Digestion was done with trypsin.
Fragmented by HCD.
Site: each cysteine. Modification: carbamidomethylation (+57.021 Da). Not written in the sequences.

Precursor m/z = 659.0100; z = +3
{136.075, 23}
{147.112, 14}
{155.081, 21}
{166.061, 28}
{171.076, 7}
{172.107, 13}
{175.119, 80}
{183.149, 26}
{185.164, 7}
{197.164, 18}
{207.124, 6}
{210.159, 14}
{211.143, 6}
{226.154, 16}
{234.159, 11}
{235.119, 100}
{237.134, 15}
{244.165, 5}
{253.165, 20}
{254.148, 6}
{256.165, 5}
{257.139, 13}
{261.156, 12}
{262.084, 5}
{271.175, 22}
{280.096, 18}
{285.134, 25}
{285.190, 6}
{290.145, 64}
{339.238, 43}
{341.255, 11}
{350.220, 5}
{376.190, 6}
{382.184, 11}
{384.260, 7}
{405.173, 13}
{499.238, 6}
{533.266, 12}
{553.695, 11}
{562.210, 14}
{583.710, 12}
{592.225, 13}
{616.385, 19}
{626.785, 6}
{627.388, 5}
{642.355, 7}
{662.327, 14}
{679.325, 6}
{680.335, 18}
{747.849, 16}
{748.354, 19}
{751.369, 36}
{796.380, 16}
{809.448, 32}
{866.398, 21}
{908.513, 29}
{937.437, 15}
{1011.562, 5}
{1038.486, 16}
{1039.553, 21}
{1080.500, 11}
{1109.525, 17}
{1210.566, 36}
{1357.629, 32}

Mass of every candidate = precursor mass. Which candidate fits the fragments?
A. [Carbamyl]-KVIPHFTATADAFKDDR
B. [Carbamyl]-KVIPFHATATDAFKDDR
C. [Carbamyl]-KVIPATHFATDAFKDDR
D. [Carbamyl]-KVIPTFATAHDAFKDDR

The answer is A.

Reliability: 90%
Annotated peaks: 172.107 [b1+], 175.119 [y1+], 183.149 [internal IP-CO], 207.124 [internal PH-CO], 211.143 [internal IP], 235.119 [internal PH], 253.165 [b2-H2O+], 254.148 [b2-NH3+], 257.139 [internal HF-CO], 271.175 [b2+], 285.134 [internal HF], 290.145 [y2+], 376.190 [y6++], 382.184 [internal PHF], 384.260 [b3+], 405.173 [y3+], 533.266 [y4+], 662.327 [y5-H2O+], 679.325 [y12++], 680.335 [y5+], 747.849 [y13++], 748.354 [y13++ isotope], 751.369 [y6+], 796.380 [y14++], 866.398 [y7+], 937.437 [y8+], 1038.486 [y9+], 1109.525 [y10+], 1210.566 [y11+], 1357.629 [y12+]